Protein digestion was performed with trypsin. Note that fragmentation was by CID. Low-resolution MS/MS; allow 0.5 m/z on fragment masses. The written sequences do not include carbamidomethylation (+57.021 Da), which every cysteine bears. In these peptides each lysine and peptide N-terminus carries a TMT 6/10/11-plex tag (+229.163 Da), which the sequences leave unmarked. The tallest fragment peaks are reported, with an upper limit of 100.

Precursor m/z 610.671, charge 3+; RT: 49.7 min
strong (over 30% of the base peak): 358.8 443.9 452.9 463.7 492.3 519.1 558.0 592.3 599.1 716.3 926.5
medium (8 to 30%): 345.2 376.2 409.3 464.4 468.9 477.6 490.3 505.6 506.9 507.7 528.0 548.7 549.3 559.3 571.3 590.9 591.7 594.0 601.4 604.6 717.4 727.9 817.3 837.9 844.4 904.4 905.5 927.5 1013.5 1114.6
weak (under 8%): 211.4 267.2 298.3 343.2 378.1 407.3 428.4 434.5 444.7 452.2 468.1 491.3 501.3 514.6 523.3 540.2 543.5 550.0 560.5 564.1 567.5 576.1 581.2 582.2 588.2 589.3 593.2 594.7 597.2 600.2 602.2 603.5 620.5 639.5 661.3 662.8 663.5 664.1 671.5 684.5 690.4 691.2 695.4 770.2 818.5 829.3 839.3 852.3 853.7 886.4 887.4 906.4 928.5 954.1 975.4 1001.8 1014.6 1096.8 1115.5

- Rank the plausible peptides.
  #1 LSQMQSPIPLTETR [high]

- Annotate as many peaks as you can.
  343.2,b1
345.2,b4++
358.8,y6++
409.3,b5++
452.9,b6++
463.7,y8++
492.3,b7-H2O++
507.7,y9++
558.0,b8++
571.3,y10++
604.6,precursor-H2O+++
662.8,b10++
716.3,y6
717.4,y6 isotope
817.3,b5
818.5,b5 isotope
886.4,b6-H2O
904.4,b6
905.5,b6 isotope
926.5,y8
927.5,y8 isotope
1013.5,y9
1014.6,y9 isotope
1114.6,b8
1115.5,b8 isotope

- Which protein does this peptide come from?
  Cytoplasmic tRNA 2-thiolation protein 2 (CTU2, Q2VPK5), residues 414 to 427.

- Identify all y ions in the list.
  y6, y8, y9 and y10.

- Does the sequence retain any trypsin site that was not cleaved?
  The peptide contains none.

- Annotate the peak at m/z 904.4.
  m/z 904.4 is due to b6, that is, the first 6 residues (LSQMQS), charge 1+.